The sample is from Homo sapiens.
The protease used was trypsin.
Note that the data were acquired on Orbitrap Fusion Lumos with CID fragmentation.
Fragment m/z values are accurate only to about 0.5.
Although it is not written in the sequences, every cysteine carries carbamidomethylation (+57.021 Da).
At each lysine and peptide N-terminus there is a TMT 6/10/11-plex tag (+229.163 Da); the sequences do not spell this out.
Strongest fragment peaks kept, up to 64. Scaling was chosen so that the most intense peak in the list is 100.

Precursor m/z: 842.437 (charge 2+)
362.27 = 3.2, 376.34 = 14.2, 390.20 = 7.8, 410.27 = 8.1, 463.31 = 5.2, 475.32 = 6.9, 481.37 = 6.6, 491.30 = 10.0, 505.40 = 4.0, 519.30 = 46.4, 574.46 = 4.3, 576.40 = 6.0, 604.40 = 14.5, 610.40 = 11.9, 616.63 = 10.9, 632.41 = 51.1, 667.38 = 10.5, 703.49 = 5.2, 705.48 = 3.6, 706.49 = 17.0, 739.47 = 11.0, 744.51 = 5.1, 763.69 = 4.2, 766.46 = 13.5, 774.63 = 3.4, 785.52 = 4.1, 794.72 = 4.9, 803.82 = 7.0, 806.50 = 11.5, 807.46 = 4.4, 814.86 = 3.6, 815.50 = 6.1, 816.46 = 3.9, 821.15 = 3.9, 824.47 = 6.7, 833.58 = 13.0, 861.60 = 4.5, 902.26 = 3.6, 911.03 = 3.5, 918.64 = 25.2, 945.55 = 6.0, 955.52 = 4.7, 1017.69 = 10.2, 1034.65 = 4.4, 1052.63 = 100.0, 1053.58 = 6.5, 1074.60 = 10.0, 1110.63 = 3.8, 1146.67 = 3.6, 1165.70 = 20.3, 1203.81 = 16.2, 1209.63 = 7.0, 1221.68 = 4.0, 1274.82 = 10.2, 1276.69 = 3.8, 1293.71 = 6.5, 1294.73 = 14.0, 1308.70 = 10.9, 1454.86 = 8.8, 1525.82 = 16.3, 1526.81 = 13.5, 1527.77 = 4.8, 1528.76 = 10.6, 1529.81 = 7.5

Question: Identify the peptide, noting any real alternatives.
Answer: CEIPSEEFSK (0.99)

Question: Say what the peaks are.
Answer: 362.27 -> a1; 376.34 -> y1; 390.20 -> b1; 463.31 -> y2; 491.30 -> a2; 519.30 -> b2; 604.40 -> a3; 610.40 -> y3; 632.41 -> b3; 739.47 -> y4; 816.46 -> b5; 833.58 -> precursor-H2O++; 945.55 -> b6; 955.52 -> y6; 1034.65 -> y7-H2O; 1052.63 -> y7; 1053.58 -> y7 iso1; 1074.60 -> b7; 1165.70 -> y8; 1221.68 -> b8; 1276.69 -> y9-H2O; 1294.73 -> y9; 1308.70 -> b9

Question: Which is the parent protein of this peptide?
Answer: Asparagine synthetase domain-containing protein 1 (ASNSD1, Q9NWL6), residues 378 to 387.

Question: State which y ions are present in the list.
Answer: y1, y2, y3, y4, y6, y7, y8 and y9.

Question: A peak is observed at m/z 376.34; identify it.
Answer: m/z 376.34 is y1: the last residue (K), charge 1+.

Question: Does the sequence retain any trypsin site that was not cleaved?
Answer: No.